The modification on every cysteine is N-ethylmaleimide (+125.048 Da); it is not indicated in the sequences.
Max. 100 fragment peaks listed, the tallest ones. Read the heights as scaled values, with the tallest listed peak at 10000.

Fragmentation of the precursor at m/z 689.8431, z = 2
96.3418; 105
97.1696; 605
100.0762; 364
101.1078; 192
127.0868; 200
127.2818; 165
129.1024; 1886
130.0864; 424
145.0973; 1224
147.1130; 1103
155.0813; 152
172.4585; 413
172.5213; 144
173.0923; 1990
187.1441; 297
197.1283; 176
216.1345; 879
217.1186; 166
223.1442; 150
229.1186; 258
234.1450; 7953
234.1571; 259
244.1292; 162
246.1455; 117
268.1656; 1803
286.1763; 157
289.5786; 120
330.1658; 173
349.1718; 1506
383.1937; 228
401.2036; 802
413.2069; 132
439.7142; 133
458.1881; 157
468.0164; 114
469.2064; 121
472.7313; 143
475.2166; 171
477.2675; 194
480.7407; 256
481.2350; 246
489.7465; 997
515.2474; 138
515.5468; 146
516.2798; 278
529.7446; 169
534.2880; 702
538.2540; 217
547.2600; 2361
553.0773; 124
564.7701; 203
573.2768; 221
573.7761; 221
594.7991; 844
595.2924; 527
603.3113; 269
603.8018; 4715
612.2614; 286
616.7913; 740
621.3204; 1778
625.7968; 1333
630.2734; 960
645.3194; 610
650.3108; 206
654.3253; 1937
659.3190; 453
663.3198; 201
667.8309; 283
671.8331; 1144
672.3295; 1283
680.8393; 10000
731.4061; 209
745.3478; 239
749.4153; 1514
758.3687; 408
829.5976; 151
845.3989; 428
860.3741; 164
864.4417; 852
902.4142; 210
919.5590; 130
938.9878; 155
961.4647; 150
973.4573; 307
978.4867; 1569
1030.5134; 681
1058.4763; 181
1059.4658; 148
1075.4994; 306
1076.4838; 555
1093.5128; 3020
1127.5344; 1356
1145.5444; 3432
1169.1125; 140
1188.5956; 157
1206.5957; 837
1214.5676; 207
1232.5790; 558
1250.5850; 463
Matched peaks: 101.1078 imm K, 129.1024 y1-H2O, 130.0864 y1-NH3, 145.0973 a2, 147.1130 y1, 155.0813 b2-H2O, 173.0923 b2, 216.1345 y2-H2O, 217.1186 y2-NH3, 229.1186 int(ID), 234.1450 y2, 244.1292 int(DK), 268.1656 b3-H2O, 286.1763 b3, 330.1658 int(TID), 349.1718 y3, 383.1937 b4-H2O, 401.2036 b4, 458.1881 int(IDND), 477.2675 y4, 480.7407 y9-H2O++, 481.2350 y9-NH3++, 489.7465 y9++, 515.2474 b5, 516.2798 y5-H2O, 534.2880 y5, 538.2540 y10-H2O++, 547.2600 y10++, 573.2768 b11++, 573.7761 b11++ isotope, 594.7991 y11-H2O++, 595.2924 y11-NH3++, 603.3113 y6-H2O, 603.8018 y11++, 612.2614 b6-H2O, 616.7913 b12++, 621.3204 y6, 630.2734 b6, 645.3194 y12-H2O++, 654.3253 y12++, 680.8393 parent-H2O++, 731.4061 y7-H2O, 749.4153 y7, 758.3687 b7, 845.3989 b8, 864.4417 y8, 902.4142 b9, 961.4647 y9-NH3, 978.4867 y9, 1030.5134 b10, 1075.4994 y10-H2O, 1076.4838 y10-NH3, 1093.5128 y10, 1127.5344 b11-H2O, 1145.5444 b11, 1188.5956 y11-H2O, 1206.5957 y11, 1214.5676 b12-H2O, 1232.5790 b12
Proposed peptide: ATIDNDKSGKDSK
Confidence in the match: confident
Modified residues: none | Molecular formula: C55H95N17O24 | Calculated monoisotopic mass: 1377.6736 Da | Error: -1.4 ppm | Backbone bonds with an ion: 12 of 12 | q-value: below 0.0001 | Residues whose order the peaks leave open: none

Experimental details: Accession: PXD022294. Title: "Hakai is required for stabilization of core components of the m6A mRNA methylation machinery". Species of origin: Drosophila melanogaster. The sample: strain: S2R+; material: cells; genotype: control knockdown (lacZ dsRNA). Digestion enzyme: trypsin. MS instrument: Q Exactive Plus | fragmentation: HCD.